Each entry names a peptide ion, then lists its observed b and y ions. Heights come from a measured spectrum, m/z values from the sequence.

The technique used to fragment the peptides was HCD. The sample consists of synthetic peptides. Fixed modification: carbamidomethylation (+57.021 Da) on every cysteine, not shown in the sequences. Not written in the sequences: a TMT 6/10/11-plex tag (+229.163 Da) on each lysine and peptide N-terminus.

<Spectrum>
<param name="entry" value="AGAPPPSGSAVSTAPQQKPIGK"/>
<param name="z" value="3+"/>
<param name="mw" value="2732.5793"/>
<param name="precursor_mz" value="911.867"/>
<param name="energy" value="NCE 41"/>
<productMz>301.2073 358.2288 376.2757 429.2659 433.2972 500.8496 526.3187 546.3813 564.8789 623.3714 628.9082 643.4340 677.4346 712.9531 763.4769 806.9930 856.5272 864.4777 951.5097 1000.6919 1007.5885 1022.5468 1056.1149 1104.6412 1121.6152 1128.7505 1153.1676 1208.6472 1256.8091 1309.6949 1353.8618 1380.7321 1424.8989 1525.9467 1612.9786</productMz>
<y>0.14 0.44 0.09 1.00 0.22 0.04 0.21 0.04 0.03 0.01 0.02 0.57 0.21 0.06 0.02 0.05 0.02 0.03 0.04 0.08 0.01 0.07 0.02 0.04 0.02 0.03 0.01 0.02 0.01 0.01 0.13 0.01 0.02 0.01 0.02</y>
<ion>"b1" "b2" "y1" "b3" "y2" "y5^2" "b4" "y3" "y6^2" "b5" "y7^2" "y4" "y8^2" "y9^2" "y10^2" "y11^2" "y12^2" "b8" "b9" "y5" "y16^2" "b10" "y17^2" "y18^2" "b11" "y6" "y19^2" "b12" "y7" "b13" "y8" "b14" "y9" "y10" "y11"</ion>
</Spectrum>

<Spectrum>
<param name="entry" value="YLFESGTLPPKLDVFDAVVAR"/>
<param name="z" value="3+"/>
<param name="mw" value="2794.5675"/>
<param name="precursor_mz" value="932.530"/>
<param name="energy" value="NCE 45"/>
<productMz>175.1190 246.1561 345.2245 393.2336 444.2929 506.3176 515.3300 630.3569 653.3860 731.4350 777.4254 779.9614 782.4286 828.4877 869.4606 876.4938 926.4821 960.5478 991.5208 1027.5298 1104.6047 1140.6139 1558.9154 1655.9683</productMz>
<y>0.48 0.09 0.07 0.92 0.06 0.75 1.00 0.08 0.37 0.02 0.08 0.08 0.41 0.07 0.20 0.45 0.29 0.03 0.08 0.26 0.09 0.07 0.04 0.05</y>
<ion>"y1" "y2" "y3" "b1" "y4" "b2" "y5" "y6" "b3" "y11^2" "y7" "y12^2" "b4" "y13^2" "b5" "y8" "b6" "b13^2" "y9" "b7" "y10" "b8" "y12" "y13"</ion>
</Spectrum>

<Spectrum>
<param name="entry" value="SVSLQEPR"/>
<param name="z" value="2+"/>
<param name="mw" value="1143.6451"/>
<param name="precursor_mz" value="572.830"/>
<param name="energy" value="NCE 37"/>
<productMz>175.1190 272.1717 317.2022 401.2143 416.2707 503.3027 529.2729 616.3867 642.3569 729.3890 744.4453 828.4574 873.4879</productMz>
<y>0.16 1.00 0.12 0.01 0.10 0.18 0.02 0.19 0.02 0.07 0.33 0.07 0.46</y>
<ion>"y1" "y2" "b1" "y3" "b2" "b3" "y4" "b4" "y5" "y6" "b5" "y7" "b6"</ion>
</Spectrum>

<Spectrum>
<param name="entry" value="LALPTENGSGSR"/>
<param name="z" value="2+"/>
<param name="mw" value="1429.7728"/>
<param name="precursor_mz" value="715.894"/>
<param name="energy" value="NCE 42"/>
<productMz>175.1190 262.1510 319.1725 343.2543 406.2045 414.2914 452.7096 463.2259 527.3754 577.2689 624.4282 706.3115 725.4759 807.3591 854.5185 904.4119 968.5614 1017.4960 1025.5829 1088.5331</productMz>
<y>0.35 0.04 0.04 0.73 0.05 1.00 0.02 0.08 0.53 0.21 0.01 0.04 0.05 0.04 0.05 0.32 0.01 0.06 0.01 0.15</y>
<ion>"y1" "y2" "y3" "b1" "y4" "b2" "y9^2" "y5" "b3" "y6" "b4" "y7" "b5" "y8" "b6" "y9" "b7" "y10" "b8" "y11"</ion>
</Spectrum>

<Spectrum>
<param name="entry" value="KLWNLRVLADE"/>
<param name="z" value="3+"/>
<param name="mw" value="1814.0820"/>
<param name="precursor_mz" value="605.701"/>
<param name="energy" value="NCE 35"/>
<productMz>148.0604 263.0874 294.2177 334.1245 350.7597 443.7994 500.8208 557.3629 635.4135 684.9476 702.3781 741.4897 777.0082 815.4622 834.5217 929.5051 1115.5844 1228.6685</productMz>
<y>0.29 0.41 0.41 0.06 0.41 0.29 0.41 1.00 0.12 0.06 0.06 0.12 0.06 0.06 0.12 0.18 0.12 0.12</y>
<ion>"y1" "y2" "b1^2" "y3" "b2^2" "b3^2" "b4^2" "b5^2" "b6^2" "b7^2" "y6" "b8^2" "b9^2" "y7" "b10^2" "y8" "y9" "y10"</ion>
</Spectrum>

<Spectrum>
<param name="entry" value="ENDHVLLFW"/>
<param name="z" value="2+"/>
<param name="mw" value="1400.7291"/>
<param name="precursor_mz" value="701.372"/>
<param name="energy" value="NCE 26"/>
<productMz>205.0972 352.1656 363.1744 412.7086 465.2496 469.2507 525.7927 578.3337 588.2827 599.3269 725.3416 824.4100 937.4941 1050.5781 1197.6465</productMz>
<y>0.05 0.17 0.17 0.41 0.02 0.88 1.00 0.02 0.04 0.30 0.11 0.15 0.16 0.15 0.01</y>
<ion>"y1" "y2" "b4^2" "b5^2" "y3" "b6^2" "b7^2" "y4" "b3" "b8^2" "b4" "b5" "b6" "b7" "b8"</ion>
</Spectrum>

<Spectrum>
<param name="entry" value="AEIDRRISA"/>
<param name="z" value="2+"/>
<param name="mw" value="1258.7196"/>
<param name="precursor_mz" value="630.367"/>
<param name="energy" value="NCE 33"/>
<productMz>177.0870 301.2073 301.6903 415.7458 430.2499 446.2722 485.7852 542.3273 543.3340 585.8433 602.3733 658.3609 814.4620 830.4843</productMz>
<y>0.01 0.04 0.01 0.02 0.10 0.07 0.09 0.04 0.03 0.26 0.84 1.00 0.03 0.03</y>
<ion>"y2" "b1" "y5^2" "y7^2" "b2" "y4" "b6^2" "b7^2" "b3" "b8^2" "y5" "b4" "b5" "y7"</ion>
</Spectrum>

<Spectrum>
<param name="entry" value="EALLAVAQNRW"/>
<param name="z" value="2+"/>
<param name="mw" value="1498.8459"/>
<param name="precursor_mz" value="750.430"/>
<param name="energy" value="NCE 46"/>
<productMz>205.0972 359.2128 361.1983 387.2063 430.2499 475.2412 543.3340 603.2997 656.4180 674.3369 727.4551 773.4053 826.5236 844.4424 897.5607 957.5265 1070.6106 1141.6477</productMz>
<y>0.05 0.70 0.06 0.02 0.85 0.04 1.00 0.03 0.96 0.07 0.91 0.05 0.15 0.09 0.04 0.04 0.02 0.09</y>
<ion>"y1" "b1" "y2" "y6^2" "b2" "y3" "b3" "y4" "b4" "y5" "b5" "y6" "b6" "y7" "b7" "y8" "y9" "y10"</ion>
</Spectrum>

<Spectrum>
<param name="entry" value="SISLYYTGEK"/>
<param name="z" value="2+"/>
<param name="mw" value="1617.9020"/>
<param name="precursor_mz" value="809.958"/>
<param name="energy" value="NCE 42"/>
<productMz>317.2022 376.2757 430.2863 505.3183 517.3184 562.3398 630.4024 663.3875 793.4657 826.4508 956.5291 989.5141 1057.5768 1102.5981 1189.6302 1243.6407</productMz>
<y>0.99 0.43 0.45 0.10 1.00 0.27 0.50 0.24 0.30 0.18 0.08 0.10 0.02 0.02 0.04 0.01</y>
<ion>"b1" "y1" "b2" "y2" "b3" "y3" "b4" "y4" "b5" "y5" "b6" "y6" "b7" "y7" "y8" "b9"</ion>
</Spectrum>

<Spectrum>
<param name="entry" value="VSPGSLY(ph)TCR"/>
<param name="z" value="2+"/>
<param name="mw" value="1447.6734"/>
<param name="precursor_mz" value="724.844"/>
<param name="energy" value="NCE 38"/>
<productMz>175.1190 329.2386 335.1496 416.2707 436.1973 517.2123 570.3448 657.3769 679.2269 770.4610 792.3110 879.3430 936.3645 1013.4906 1033.4172 1120.4493 1274.5690</productMz>
<y>0.65 1.00 0.15 0.85 0.08 0.06 0.12 0.27 0.06 0.36 0.07 0.10 0.30 0.08 0.59 0.34 0.17</y>
<ion>"y1" "b1" "y2" "b2" "y3" "y8^2" "b4" "b5" "y4" "b6" "y5" "y6" "y7" "b7" "y8" "y9" "b9"</ion>
</Spectrum>